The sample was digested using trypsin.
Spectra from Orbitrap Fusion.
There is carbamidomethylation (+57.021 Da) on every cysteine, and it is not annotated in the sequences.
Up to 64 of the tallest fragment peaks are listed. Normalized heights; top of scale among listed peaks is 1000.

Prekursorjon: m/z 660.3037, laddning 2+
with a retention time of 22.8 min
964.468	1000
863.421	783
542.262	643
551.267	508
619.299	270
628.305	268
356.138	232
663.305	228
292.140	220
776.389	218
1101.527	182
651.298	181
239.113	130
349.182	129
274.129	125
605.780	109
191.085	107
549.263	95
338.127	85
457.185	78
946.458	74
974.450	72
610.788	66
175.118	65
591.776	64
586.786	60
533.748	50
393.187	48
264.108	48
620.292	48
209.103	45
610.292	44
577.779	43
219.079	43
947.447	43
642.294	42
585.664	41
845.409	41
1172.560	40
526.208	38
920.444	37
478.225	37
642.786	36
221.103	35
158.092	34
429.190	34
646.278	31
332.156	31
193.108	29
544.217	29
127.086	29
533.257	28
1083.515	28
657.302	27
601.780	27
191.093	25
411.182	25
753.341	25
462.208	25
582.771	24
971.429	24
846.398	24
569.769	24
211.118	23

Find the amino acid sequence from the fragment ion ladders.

Precursor neutral mass is 1318.593 Da (m/z 660.3037, charge state 2+).

With water plus a proton (19.018) as the starting point, the y ladder from the C-terminus reads:
y1 175.118: +156.100 = R
y3 349.182: +174.064 = tentatively S + S
y4 478.225: +129.043 = E
y5 549.263: +71.038 = A
y6 663.305: +114.042 = N
y7 776.389: +113.084 = L/I
y8 863.421: +87.032 = S
y9 964.468: +101.047 = T
y10 1101.527: +137.059 = H
y11 1172.560: +71.033 = A
Final y -> MH+: 147.04 = M(+15.99)

b ladder as read from the N-terminus, with a proton (1.007) as the base:
b2 219.079: +218.072 = a gap consistent with A + M(+15.99), or M + S
b3 356.138: +137.059 = H
b4 457.185: +101.047 = T
b5 544.217: +87.032 = S
b6 657.302: +113.085 = L/I
b? 971.429: +314.127 = a gap consistent with Q + W
Mass difference, last b ion to MH+ minus H2O: 330.16 = a gap of unknown composition

Result: M(+15.99)AHTSLNAE[174.064]R, incomplete where a mass is shown. Leu and Ile weigh the same, so both are written L.

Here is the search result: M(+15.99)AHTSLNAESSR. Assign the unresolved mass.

SS weighs 174.064, for the gap of 174.064.
Calculated mass 1318.594 Da; observed 1318.593 Da.

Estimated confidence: 99%
Ion assignments:
- 158.092: y1-NH3
- 175.118: y1
- 191.085: a2
- 209.103: int. AH
- 211.118: int. HT-CO
- 219.079: b2
- 221.103: int. HT-H2O
- 239.113: int. HT
- 292.140: b3-CH4SO
- 332.156: y6^2
- 338.127: b3-H2O
- 349.182: y3
- 356.138: b3
- 393.187: b4-CH4SO
- 429.190: a4
- 457.185: b4
- 478.225: y4
- 526.208: b5-H2O
- 542.262: y10-H2O^2
- 544.217: b5
- 549.263: y5
- 551.267: y10^2
- 577.779: y11-H2O^2
- 586.786: y11^2
- 628.305: precursor-CH4SO^2
- 646.278: y6-NH3
- 651.298: precursor-H2O^2
- 657.302: b6
- 663.305: y6
- 753.341: b7-H2O
- 776.389: y7
- 845.409: y8-H2O
- 846.398: y8-NH3
- 863.421: y8
- 946.458: y9-H2O
- 947.447: y9-NH3
- 964.468: y9
- 971.429: b9
- 1083.515: y10-H2O
- 1101.527: y10
- 1172.560: y11